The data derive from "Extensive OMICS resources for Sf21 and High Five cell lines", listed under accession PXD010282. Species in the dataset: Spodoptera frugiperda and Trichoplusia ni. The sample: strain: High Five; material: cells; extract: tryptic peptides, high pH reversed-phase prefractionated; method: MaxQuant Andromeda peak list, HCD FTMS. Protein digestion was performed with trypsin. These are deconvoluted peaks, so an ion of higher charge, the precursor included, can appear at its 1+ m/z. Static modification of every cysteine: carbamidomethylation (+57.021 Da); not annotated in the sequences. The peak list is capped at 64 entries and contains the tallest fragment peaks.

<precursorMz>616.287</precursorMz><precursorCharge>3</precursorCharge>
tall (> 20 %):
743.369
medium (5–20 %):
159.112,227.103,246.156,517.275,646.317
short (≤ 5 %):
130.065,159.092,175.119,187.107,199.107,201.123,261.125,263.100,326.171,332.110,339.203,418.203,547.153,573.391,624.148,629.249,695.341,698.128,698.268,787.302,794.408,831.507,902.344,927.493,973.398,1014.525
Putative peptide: SVSEDEWSAIPEVGDAR (99%)
Matched intensity: 89%
Bond coverage: 9 of 16
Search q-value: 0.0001
Residues whose order the peaks leave open: S1-V2, S3-W7, A9-I10, G14-D15
Ion assignments: 175.119 is y_1 | 246.156 is y_2 | 418.203 is y_4 | 517.275 is y_5 | 646.317 is y_6 | 743.369 is y_7 | 927.493 is y_9 | 1014.525 is y_10 | 187.107 is b_2 | 629.249 is b_6-H2O | 902.344 is b_8-H2O | 973.398 is b_9-H2O | 159.112 is a_2 | 199.107 is int PE-CO | 227.103 is int PE | 326.171 is int PEV | 332.110 is int SED | 159.092 is W immonium